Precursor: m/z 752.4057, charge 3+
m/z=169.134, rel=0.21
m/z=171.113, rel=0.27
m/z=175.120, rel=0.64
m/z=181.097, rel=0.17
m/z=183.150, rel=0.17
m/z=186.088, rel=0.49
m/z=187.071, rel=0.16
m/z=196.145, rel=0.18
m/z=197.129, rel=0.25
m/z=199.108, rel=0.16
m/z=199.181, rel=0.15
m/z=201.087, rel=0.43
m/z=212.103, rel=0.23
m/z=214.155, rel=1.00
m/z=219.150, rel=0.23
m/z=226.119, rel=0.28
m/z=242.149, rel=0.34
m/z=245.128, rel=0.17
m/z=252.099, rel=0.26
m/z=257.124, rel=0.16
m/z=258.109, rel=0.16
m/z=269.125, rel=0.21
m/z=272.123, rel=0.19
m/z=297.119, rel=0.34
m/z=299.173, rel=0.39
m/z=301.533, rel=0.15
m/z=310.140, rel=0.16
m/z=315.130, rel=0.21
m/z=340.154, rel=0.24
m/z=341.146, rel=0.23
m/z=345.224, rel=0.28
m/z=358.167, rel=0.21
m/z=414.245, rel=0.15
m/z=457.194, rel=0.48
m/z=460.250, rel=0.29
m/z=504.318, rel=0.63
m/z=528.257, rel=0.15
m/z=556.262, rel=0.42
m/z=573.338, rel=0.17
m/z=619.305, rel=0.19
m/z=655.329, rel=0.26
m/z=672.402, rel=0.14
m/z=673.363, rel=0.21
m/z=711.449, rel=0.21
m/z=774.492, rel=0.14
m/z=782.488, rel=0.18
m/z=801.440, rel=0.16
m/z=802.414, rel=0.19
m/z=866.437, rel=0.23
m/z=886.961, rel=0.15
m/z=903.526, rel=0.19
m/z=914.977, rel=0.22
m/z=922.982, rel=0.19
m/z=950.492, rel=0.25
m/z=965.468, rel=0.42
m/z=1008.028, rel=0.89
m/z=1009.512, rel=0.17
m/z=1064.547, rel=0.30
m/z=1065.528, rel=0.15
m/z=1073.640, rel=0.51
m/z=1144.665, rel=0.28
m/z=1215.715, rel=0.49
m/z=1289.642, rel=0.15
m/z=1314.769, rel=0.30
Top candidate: GGAEAPTEEVVAAGLEAAKPFIK
Match probability: 0.90
Modifications: none; Elemental formula: C101H163N25O33; Theoretical neutral mass: 2254.1845 Da; Error: +4.8 ppm; Matched intensity: 33%; Backbone bonds with an ion: 9 of 22; From protein: Polyribonucleotide nucleotidyltransferase (pnp, A0ABY6IDH1); Residues: 215-237; Protein's organism: Streptomyces peucetius; Order not fixed by the main ion series: G1-A3, A5-V10, G14-L15, A17-K19, P20-K23
Fragment matches: 504.318 is y4+ | 1073.640 is y10+ | 1215.715 is y12+ | 186.088 is b3+ | 457.194 is int PTEE | 556.262 is int PTEEV | 299.173 is int VAAG | 242.149 is int VAA | 297.119 is b4-H2O+ | 1314.769 is y13+ | 1144.665 is y11+ | 655.329 is int PTEEVV | 315.130 is b4+ | 272.123 is int AEA | 903.526 is y8+ | 258.109 is int GAE | 774.492 is y7+

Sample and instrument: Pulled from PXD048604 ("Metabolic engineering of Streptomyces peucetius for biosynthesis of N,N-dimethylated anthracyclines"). Sample species: Streptomyces peucetius subsp. caesius. The digesting enzyme was trypsin. Fragmentation by HCD; spectra measured on Q Exactive HF.